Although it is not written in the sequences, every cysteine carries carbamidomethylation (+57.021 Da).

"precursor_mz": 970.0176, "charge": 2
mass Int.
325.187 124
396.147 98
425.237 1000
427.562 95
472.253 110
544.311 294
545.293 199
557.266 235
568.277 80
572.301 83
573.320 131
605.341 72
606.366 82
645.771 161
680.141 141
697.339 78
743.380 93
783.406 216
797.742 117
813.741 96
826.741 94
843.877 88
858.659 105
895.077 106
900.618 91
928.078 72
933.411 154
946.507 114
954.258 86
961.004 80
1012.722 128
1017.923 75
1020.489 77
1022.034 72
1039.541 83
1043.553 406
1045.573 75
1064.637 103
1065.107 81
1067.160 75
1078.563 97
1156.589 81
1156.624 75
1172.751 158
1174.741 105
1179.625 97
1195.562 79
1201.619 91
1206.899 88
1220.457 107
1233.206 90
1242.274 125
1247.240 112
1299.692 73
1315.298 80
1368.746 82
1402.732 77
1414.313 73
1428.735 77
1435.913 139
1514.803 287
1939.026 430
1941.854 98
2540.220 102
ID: (+26)-LGLDFPNLPYLIDGTHK
Confidence: 40%
Alternative assignments: anything else 60%
Fragment ions: 325.187 [int(PNL)] | 425.237 [b4] | 472.253 [int(FPNL)] | 544.311 [a5] | 557.266 [y5] | 572.301 [b5] | 783.406 [b7] | 946.507 [y8] | 961.004 [p-H2O²⁺] | 1043.553 [y9] | 1156.589 [b10] | 1156.624 [y10] | 1514.803 [y13] | 1939.026 [p]

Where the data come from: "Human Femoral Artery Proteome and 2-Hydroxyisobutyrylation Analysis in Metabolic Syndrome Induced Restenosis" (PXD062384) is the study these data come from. Species: Homo sapiens. The study examines how metabolic syndrome relates to restenosis after stenting in peripheral arterial disease, profiling the proteome and lysine 2-hydroxyisobutyrylation (Khib) in human femoral artery tissue. Whole-proteome and Khib-modified peptide analyses were performed on restenotic vessels from patients with and without metabolic syndrome. Digestion of the proteins employed trypsin. Note that the instrument was timsTOF Pro. Fragment m/z values are singly charged equivalents where a charge could be assigned, and as recorded otherwise.